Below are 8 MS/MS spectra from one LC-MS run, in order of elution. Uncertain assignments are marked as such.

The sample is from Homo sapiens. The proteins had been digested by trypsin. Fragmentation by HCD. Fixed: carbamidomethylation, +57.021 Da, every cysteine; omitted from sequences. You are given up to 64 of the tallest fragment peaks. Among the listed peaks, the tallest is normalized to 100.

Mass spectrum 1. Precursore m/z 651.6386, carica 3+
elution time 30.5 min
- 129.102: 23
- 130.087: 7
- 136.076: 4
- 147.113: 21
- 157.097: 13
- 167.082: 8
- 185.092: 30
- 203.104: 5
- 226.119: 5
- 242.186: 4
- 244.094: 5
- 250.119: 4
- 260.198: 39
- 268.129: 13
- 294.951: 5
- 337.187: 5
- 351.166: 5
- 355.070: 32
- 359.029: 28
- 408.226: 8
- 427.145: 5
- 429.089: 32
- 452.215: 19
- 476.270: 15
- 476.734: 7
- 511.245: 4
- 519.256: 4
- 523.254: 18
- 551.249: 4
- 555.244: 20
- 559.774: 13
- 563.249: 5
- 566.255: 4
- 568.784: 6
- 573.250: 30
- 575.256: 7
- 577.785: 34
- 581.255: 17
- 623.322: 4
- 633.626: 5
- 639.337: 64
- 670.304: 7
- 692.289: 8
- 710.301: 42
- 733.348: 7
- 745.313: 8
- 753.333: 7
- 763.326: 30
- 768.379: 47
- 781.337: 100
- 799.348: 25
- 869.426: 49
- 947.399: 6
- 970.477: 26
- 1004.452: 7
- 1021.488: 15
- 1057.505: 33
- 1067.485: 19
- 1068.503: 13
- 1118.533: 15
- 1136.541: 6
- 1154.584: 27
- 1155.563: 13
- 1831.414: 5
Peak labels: 147.113 [y1 +K], 260.198 [y2 +I], 476.270 [y4 +SE], 639.337 [y5 +Y], 768.379 [y6 +E], 869.426 [y7 +T], 970.477 [y8 +T], 1057.505 [y9 +S], 577.785 [y10++ +P], 799.348 [b7], 129.102 [y1-H2O], 130.087 [y1-NH3], 242.186 [y2-H2O], 476.734 [y8-H2O++], 1136.541 [y10-H2O], 568.784 [y10-H2O++], 337.187 [b3-H2O], 452.215 [b4-H2O], 581.255 [b5-H2O], 710.301 [b6-H2O], 781.337 [b7-H2O], 157.097 [int(PS-CO)], 167.082 [int(PS-H2O)], 185.092 [int(PS)], 203.104 [int(TT)], 670.304 [int(PKDQ(deam)EA)], 136.076 [imm. Y]
Shortlist:
  EPKDQ(deam)EAPSTTEYSEIK | high
Formula: C83H129N19O35
Organism: Homo sapiens

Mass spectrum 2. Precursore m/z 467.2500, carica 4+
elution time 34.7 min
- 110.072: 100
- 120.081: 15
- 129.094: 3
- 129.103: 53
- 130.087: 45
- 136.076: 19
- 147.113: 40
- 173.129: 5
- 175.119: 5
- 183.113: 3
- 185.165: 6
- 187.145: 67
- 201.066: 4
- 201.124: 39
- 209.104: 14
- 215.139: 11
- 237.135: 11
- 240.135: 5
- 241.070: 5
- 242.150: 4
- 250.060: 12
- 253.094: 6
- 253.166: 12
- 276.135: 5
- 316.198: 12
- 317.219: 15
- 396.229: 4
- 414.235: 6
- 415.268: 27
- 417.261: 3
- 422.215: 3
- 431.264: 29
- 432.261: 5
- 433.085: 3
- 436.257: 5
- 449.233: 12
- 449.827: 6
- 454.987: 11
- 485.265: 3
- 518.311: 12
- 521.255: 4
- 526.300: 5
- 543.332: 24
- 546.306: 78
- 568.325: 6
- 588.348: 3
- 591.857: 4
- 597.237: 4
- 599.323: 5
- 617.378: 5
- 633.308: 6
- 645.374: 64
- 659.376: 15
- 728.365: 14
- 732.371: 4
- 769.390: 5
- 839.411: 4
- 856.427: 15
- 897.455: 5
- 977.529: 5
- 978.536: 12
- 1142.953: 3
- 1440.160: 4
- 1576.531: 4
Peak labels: 147.113 [y1 +K], 317.219 [y3 +GL], 431.264 [y4 +N], 568.325 [y5 +H], 769.390 [y7 +SN], 856.427 [y8 +S], 485.265 [y9++ +I], 417.261 [b3 +LRF], 546.306 [b4 +E], 645.374 [b5 +V], 897.455 [b7 +HD], 449.233 [b7++], 129.103 [y1-H2O], 130.087 [y1-NH3], 414.235 [y4-NH3], 839.411 [y8-NH3], 253.166 [b2-NH3], 518.311 [a4], 617.378 [a5], 173.129 [int(IS-CO)], 183.113 [int(IS-H2O)], 201.124 [int(IS)], 237.135 [int(VH)], 253.094 [int(HD)], 422.215 [int(HNGL)], 110.072 [imm. H], 120.081 [imm. F]
Shortlist:
  LRFEVHDISSNHNGLK | fairly high
Formula: C81H128N26O25
Organism: Homo sapiens

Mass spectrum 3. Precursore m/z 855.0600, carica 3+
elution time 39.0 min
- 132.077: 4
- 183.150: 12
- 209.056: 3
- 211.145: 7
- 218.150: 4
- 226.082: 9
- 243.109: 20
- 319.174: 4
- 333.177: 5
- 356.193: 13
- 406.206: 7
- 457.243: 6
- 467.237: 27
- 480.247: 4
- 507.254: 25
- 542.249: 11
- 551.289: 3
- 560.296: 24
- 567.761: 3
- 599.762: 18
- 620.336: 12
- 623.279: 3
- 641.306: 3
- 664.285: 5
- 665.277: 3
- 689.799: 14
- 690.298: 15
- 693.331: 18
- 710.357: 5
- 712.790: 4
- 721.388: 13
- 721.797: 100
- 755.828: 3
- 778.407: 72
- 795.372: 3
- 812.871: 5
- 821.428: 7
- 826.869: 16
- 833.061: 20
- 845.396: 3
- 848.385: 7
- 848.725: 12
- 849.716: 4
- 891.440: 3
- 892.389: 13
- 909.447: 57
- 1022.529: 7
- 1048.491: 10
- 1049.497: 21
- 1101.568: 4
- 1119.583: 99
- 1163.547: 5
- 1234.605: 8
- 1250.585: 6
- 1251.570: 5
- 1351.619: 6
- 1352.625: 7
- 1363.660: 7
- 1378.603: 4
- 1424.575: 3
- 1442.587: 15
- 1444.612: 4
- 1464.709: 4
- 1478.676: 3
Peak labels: 319.174 [y3 +GSR], 406.206 [y4 +S], 507.254 [y5 +T], 620.336 [y6 +I], 721.388 [y7 +T], 778.407 [y8 +G], 909.447 [y9 +M], 1022.529 [y10 +I], 1119.583 [y11 +P], 560.296 [y11++], 1234.605 [y12 +D], 1363.660 [y13 +E], 1478.676 [y14 +D], 710.357 [b7], 891.440 [y9-H2O], 1101.568 [y11-H2O], 551.289 [y11-H2O++], 467.237 [b5-NH3], 693.331 [b7-NH3], 821.428 [b8-NH3], 848.725 [p-H2O+++], 183.150 [int(PI-CO)], 211.145 [int(PI)]
Shortlist:
  QAAGRPEKMDDEDPIMGTITSGSR with an M+1 precursor | low
  Q(deam)AAGRPEKMDDEDPIMGTITSGSR | very low
Organism: Homo sapiens

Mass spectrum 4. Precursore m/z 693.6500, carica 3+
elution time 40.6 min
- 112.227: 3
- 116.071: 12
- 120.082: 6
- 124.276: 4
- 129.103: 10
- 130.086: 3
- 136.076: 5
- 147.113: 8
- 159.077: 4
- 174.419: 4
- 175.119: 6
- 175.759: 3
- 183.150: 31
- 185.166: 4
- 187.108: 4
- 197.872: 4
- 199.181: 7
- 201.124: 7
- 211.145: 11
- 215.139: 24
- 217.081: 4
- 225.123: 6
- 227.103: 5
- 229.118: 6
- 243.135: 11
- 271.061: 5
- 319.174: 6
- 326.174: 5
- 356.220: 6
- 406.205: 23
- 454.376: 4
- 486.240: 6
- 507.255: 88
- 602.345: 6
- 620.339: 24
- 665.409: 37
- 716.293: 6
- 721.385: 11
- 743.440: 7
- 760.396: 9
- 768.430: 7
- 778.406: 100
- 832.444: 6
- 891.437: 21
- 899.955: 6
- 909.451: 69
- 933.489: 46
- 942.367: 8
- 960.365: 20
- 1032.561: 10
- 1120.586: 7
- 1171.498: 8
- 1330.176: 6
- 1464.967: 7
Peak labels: 175.119 [y1 +R], 319.174 [y3 +GS], 406.205 [y4 +S], 507.255 [y5 +T], 620.339 [y6 +I], 721.385 [y7 +T], 778.406 [y8 +G], 909.451 [y9 +M], 227.103 [b2 +PE], 486.240 [b4 +KM], 716.293 [b6 +DD], 960.365 [b8 +ED], 760.396 [y8-H2O], 891.437 [y9-H2O], 159.077 [int(GT)], 183.150 [int(PI-CO)], 211.145 [int(PI)], 215.139 [int(TI)], 326.174 [int(DPI)]
Shortlist:
  PEKMDDEDPIMGTITSGSR | high
Formula: C84H139N23O34S2
Organism: Homo sapiens

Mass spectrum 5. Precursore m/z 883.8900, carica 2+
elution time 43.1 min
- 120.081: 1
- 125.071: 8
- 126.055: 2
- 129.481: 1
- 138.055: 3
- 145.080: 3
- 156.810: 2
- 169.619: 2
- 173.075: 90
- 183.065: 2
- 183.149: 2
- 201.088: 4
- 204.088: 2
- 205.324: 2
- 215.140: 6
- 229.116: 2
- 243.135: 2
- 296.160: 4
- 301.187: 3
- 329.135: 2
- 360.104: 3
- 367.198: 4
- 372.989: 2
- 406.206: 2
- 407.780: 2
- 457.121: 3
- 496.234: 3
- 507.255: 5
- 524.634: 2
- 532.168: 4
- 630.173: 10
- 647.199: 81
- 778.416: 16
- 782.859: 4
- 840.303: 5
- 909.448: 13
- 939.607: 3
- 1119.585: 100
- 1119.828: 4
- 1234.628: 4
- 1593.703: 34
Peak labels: 406.206 [y4], 507.255 [y5 +T], 778.416 [y8 +GTI], 909.448 [y9 +M], 1119.585 [y11 +PI], 1593.703 [y15], 630.173 [b5-H2O], 840.303 [b7-H2O], 215.140 [int(TI)], 360.104 [int(DDE)]
Shortlist:
  (ac)-MDDEDPIMGTITSGSR | fairly high
Formula: C70H115N19O30S2
Organism: Homo sapiens

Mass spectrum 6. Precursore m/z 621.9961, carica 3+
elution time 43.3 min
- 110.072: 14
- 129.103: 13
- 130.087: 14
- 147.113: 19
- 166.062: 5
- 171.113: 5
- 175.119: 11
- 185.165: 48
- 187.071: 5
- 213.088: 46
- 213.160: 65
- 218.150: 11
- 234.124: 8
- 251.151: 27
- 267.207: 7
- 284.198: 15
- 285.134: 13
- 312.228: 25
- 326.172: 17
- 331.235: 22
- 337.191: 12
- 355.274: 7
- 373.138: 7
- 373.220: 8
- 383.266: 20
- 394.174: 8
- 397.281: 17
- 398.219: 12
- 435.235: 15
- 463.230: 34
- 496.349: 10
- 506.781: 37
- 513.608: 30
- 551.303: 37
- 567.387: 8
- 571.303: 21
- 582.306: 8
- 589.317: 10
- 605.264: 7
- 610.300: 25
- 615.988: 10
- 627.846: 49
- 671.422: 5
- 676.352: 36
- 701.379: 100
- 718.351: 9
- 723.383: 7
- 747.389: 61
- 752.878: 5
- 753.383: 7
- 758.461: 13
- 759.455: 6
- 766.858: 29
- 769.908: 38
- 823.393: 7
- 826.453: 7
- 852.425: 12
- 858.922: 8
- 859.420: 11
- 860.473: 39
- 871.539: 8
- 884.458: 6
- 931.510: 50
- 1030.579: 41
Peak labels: 175.119 [y1 +R], 373.220 [y3 +PT], 337.191 [y6++ +SGR], 506.781 [y9++ +PLE], 571.303 [y10++ +E], 627.846 [y11++ +L], 701.379 [y12++ +F], 769.908 [y13++ +H], 513.608 [y13+++], 826.453 [y14++ +I], 551.303 [y14+++], 213.088 [b2 +PD], 326.172 [b3 +I], 463.230 [b4 +H], 610.300 [b5 +F], 723.383 [b6 +L], 852.425 [b7 +E], 435.235 [a4], 582.306 [a5], 615.988 [p-H2O+++], 398.219 [int(IHF)], 110.072 [imm. H]
Shortlist:
  PDIHFLEPLESGRPTR | high
Formula: C83H130N24O25

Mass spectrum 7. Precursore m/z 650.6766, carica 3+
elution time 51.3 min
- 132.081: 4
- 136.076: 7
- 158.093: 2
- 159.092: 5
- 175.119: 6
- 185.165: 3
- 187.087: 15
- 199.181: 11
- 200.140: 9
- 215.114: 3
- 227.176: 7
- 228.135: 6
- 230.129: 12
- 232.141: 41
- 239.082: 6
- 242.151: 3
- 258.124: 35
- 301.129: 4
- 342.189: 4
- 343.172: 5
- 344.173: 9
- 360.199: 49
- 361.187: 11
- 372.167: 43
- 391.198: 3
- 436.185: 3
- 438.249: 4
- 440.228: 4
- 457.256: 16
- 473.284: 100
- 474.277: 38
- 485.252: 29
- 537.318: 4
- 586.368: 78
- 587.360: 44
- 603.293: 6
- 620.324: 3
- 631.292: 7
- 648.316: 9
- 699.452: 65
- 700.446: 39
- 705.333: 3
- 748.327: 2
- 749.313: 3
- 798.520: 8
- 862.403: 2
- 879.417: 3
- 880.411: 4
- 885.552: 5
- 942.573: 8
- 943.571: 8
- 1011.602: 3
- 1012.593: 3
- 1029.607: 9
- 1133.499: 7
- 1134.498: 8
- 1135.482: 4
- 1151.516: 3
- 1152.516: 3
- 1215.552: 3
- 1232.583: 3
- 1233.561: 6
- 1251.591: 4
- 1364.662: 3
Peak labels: 175.119 [y1 +R], 232.141 [y2 +G], 360.199 [y3 +Q], 473.284 [y4 +L], 586.368 [y5 +L], 699.452 [y6 +L], 798.520 [y7 +V], 885.552 [y8 +S], 942.573 [y9 +G], 1029.607 [y10 +S], 258.124 [b2 +AW], 372.167 [b3 +N], 485.252 [b4 +I], 648.316 [b5 +Y], 705.333 [b6 +G], 1364.662 [b13], 158.093 [y1-NH3], 215.114 [y2-NH3], 342.189 [y3-H2O], 343.172 [y3-NH3], 1011.602 [y10-H2O], 631.292 [b5-NH3], 1233.561 [b12-H2O], 230.129 [a2], 344.173 [a3], 457.256 [a4], 620.324 [a5], 199.181 [int(LL-CO)], 200.140 [int(NI-CO)], 227.176 [int(LL)], 228.135 [int(NI)], 242.151 [int(LQ)], 301.129 [int(WN)], 391.198 [int(NIY)], 136.076 [imm. Y], 159.092 [imm. W], 943.571 [y9 isotope]
Shortlist:
  AWNIYGSQ(deam)SGSVLLLQGR | medium
  AWNIYGSQSGSVLLLQGR with an M+1 precursor | very low
Organism: Homo sapiens

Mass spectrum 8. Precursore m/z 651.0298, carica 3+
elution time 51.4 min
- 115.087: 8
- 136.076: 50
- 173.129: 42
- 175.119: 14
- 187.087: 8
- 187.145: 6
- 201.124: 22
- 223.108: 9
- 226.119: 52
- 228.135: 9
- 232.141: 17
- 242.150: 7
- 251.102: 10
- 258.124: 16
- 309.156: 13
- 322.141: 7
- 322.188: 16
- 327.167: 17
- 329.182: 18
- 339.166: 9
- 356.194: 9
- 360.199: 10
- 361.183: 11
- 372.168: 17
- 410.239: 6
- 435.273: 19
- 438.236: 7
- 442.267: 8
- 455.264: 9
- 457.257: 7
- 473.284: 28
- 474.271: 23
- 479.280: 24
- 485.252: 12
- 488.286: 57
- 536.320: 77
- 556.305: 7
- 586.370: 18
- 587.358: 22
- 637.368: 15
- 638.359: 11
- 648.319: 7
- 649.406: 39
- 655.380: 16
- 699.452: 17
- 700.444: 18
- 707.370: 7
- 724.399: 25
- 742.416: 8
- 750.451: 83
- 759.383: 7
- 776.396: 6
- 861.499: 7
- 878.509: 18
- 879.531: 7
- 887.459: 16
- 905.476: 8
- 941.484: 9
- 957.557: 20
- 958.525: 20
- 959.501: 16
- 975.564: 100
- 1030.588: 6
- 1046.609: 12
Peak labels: 175.119 [y1 +R], 322.188 [y2 +F], 435.273 [y3 +I], 536.320 [y4 +T], 649.406 [y5 +I], 750.451 [y6 +T], 878.509 [y7 +Q], 975.564 [y8 +P], 488.286 [y8++], 1046.609 [y9 +A], 201.124 [b2 +TV], 329.182 [b3 +Q], 442.267 [b4 +L], 556.305 [b5 +N], 655.380 [b6 +V], 742.416 [b7 +S], 905.476 [b8 +Y], 957.557 [y8-H2O], 479.280 [y8-H2O++], 637.368 [b6-H2O], 724.399 [b7-H2O], 887.459 [b8-H2O], 173.129 [a2], 223.108 [int(SY-CO)], 226.119 [int(PQ)], 228.135 [int(VQ)], 242.150 [int(QL)], 251.102 [int(SY)], 309.156 [int(PQT-H2O)], 322.141 [int(SYA)], 327.167 [int(PQT)], 356.194 [int(QLN)], 455.264 [int(VQLN)], 136.076 [imm. Y]
Shortlist:
  TVQLNVSYAPQTITIFR | high
Formula: C89H143N23O26
Organism: Homo sapiens